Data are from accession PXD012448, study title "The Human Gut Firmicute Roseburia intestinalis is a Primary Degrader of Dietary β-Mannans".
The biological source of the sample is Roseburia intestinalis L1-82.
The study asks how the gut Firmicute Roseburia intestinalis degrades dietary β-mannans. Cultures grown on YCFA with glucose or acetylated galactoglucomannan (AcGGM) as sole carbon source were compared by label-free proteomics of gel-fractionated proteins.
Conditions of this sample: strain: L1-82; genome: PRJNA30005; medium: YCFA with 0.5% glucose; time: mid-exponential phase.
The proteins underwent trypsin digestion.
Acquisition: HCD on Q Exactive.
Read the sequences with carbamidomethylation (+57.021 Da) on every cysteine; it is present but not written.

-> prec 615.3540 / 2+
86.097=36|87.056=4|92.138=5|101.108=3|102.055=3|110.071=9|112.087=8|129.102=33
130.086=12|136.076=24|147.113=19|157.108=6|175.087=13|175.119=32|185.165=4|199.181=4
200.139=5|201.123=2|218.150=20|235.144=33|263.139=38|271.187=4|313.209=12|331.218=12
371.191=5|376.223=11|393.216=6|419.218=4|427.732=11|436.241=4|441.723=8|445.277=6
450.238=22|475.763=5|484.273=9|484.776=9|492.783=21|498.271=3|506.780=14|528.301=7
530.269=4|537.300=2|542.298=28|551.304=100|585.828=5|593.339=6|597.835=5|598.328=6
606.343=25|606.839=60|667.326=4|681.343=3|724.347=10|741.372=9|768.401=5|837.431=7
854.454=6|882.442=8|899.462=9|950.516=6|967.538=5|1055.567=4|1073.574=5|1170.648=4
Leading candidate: RRETLENLAK
Confidence: 99%
Modified residues: none
Formula: C51H92N18O17
Monoisotopic mass: 1228.6888 Da
Error: +3.8 ppm
Explained intensity: 44%
Bonds covered: 6 of 9
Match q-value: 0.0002
From protein: RNA-binding protein KhpB (khpB, C7GCL1)
Organism: Roseburia intestinalis
Observed mass: 1228.693 Da
Order taken from the database: E3-E6
Ions assigned: Imm-L/I (86.097); Imm-N (87.056); Imm-K (101.108); Imm-E (102.055); Imm-R-NH3 (112.087); y1-H2O (129.102); y1-NH3 (130.086); y1 (147.113); y2-H2O (200.139); y2-NH3 (201.123); y2 (218.150); b2 (313.209); b6²⁺ (393.216); b7-NH3²⁺ (441.723); y4 (445.277); b7²⁺ (450.238); b8-NH3²⁺ (498.271); b8²⁺ (506.780); y9-H2O²⁺ (528.301); y9²⁺ (537.300); b9²⁺ (542.298); prec-H2O²⁺ (606.343); prec-NH3²⁺ (606.839); b6-NH3 (768.401); b7-NH3 (882.442); b7 (899.462)